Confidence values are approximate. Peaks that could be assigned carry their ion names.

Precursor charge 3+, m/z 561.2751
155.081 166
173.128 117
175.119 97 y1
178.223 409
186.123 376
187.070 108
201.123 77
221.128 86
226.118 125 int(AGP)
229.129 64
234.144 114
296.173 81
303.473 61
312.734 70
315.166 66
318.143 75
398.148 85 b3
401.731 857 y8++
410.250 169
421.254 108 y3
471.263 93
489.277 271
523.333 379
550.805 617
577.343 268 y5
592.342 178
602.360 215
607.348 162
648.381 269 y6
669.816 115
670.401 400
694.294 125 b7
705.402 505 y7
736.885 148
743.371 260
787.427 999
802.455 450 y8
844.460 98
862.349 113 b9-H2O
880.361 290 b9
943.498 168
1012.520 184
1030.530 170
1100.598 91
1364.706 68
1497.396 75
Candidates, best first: {"EMHAGPAGEPGAGVFVR": "high, 99%"}
Mods: none
Formula: C73H112N22O22S
Monoisotopic mass: 1680.8042 Da
Precursor error: -0.4 ppm
Intensity explained: 33%
Backbone bonds with an ion: 8 of 16
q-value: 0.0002
Organism: Mycolicibacterium smegmatis
Residues whose order the peaks leave open: E1-H3, A4-A7, G8-E9, G13-V14, F15-V16

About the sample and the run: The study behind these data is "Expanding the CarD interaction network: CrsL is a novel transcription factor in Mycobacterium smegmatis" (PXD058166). Sample origin: Mycolicibacterium smegmatis. Recorded for this sample: material: cells; genotype: wild type (untagged); time: stationary phase (24 h); medium: Middlebrook 7H9 with 0.2% glycerol and 0.05% Tween 80; extract: anti-FLAG immunoprecipitation eluate. Enzymatic digestion was performed using trypsin. Instrument and fragmentation method: Orbitrap Fusion Lumos, HCD.